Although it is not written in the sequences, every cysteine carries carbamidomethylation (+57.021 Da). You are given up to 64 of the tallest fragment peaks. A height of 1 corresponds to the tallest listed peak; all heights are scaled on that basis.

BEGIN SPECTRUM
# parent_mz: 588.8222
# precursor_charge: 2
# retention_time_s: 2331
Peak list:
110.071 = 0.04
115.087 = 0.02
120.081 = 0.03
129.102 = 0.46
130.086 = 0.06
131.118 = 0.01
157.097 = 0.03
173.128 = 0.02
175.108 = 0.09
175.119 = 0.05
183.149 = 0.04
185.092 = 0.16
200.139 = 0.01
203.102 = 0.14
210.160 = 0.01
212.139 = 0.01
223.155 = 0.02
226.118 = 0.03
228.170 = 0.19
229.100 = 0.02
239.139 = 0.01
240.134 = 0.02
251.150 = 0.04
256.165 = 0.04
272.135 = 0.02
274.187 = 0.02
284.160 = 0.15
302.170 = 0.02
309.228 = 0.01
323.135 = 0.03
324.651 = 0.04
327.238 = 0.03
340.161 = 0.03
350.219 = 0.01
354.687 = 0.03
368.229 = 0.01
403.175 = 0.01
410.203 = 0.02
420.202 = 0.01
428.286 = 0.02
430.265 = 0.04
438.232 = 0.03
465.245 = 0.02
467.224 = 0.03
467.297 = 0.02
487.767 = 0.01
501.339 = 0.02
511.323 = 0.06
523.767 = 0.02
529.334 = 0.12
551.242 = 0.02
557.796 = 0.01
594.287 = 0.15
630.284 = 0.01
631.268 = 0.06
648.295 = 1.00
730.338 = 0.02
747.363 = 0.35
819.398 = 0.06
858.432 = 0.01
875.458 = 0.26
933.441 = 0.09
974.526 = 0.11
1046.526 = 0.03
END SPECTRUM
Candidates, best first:
1) TTVKVPMMNR [0.90]
Mods: none; Calculated mass: 1175.6155 Da; Precursor error: +12.2 ppm; Intensity explained: 68%; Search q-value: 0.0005; Cleavage: one end was not made by the enzyme; Residues whose order the peaks leave open: M8-N9
Labelled peaks: 175.119 (y_1) | 420.202 (y_3) | 551.242 (y_4) | 648.295 (y_5) | 324.651 (y_5^2) | 747.363 (y_6) | 875.458 (y_7) | 438.232 (y_7^2) | 974.526 (y_8) | 487.767 (y_8^2) | 203.102 (b_2) | 302.170 (b_3) | 430.265 (b_4) | 529.334 (b_5) | 272.135 (y_2-17) | 403.175 (y_3-17) | 631.268 (y_5-17) | 730.338 (y_6-17) | 858.432 (y_7-17) | 185.092 (b_2-18) | 284.160 (b_3-18) | 511.323 (b_5-18) | 256.165 (b_5-18^2) | 175.108 (a_2) | 501.339 (a_5) | 228.170 (internal VK) | 229.100 (internal PM) | 327.238 (internal VKV) | 428.286 (internal TVKV)

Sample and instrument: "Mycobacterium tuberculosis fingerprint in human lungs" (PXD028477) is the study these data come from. Species in the dataset: Homo sapiens and Mycobacterium tuberculosis H37Rv. Sample conditions: material: exhaled breath condensate; extract: total protein, trypsin digest. Protease: trypsin. Measurements were performed with Q Exactive HF-X as the instrument.